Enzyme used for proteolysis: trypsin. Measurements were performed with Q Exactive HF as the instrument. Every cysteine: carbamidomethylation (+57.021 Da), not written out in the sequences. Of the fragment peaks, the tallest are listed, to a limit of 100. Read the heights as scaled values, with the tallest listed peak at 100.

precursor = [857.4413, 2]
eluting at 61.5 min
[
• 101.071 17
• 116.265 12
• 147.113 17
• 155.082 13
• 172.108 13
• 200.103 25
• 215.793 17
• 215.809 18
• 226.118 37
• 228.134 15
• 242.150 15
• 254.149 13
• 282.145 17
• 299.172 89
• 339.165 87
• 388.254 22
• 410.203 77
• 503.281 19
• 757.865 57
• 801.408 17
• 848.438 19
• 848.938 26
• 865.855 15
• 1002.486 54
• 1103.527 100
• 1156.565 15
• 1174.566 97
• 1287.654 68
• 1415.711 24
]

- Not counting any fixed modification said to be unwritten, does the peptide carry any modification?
  Modifications to report: none.

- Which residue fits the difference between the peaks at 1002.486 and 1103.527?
  Difference 101.041, in line with threonine (T) (residue mass 101.048).

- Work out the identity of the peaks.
  147.113  y1
388.254  y4
503.281  y5
1002.486  y10
1103.527  y11
1174.566  y12
1287.654  y13
1415.711  y15
200.103  b2
299.172  b3
1156.565  y12-18
282.145  b3-17
339.165  b4-17
410.203  b5-17
101.071  a1
172.108  a2
848.438  precursor-18^2
228.134  internal-AVG
242.150  internal-GAL
848.938  precursor-18^2 iso1

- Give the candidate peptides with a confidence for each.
  QAVGALATGNAEQDAGIK, probability 99%

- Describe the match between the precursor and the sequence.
  We calculate m/z 857.4419, so the error is -0.7 ppm.